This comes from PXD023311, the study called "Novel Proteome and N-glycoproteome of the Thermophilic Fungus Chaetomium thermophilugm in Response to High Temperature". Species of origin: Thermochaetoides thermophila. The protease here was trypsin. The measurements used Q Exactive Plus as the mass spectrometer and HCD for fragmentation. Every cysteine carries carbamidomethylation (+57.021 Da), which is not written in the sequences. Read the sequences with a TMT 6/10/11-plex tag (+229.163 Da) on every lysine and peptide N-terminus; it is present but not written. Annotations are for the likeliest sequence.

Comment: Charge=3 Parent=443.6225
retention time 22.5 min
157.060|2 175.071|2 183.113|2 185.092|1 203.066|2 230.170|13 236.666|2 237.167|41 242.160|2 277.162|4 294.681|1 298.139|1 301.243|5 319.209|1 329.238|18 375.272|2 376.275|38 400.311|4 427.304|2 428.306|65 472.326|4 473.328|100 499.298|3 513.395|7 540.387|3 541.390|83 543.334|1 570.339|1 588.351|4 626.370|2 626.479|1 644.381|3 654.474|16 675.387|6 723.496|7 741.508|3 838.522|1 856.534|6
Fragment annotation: 175.07 int SD-CO, 203.07 int SD, 230.17 intact tag, 237.17 y2²⁺, 294.68 y3²⁺, 301.24 a1, 329.24 b1, 376.28 y1, 400.31 a2, 428.31 b2, 473.33 y2, 513.40 a3, 541.39 b3, 570.34 y3-H2O, 588.35 y3, 626.48 a4, 654.47 b4, 675.39 y4, 723.50 b5-H2O, 741.51 b5, 838.52 b6-H2O, 856.53 b6
What it could be:
* VVILSDPK (confidence 99%)
Mods: only the fixed ones; Monoisotopic mass: 1327.8481 Da; Mass error: -1.8 ppm; Explained intensity: 92%; Cleavages seen: 7 of 7; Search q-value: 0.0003; Source protein: Putative bifunctional purine biosynthesis protein (CTHT_0057880, G0SCN7); Protein positions: 142-149; Taxon: Chaetomium thermophilum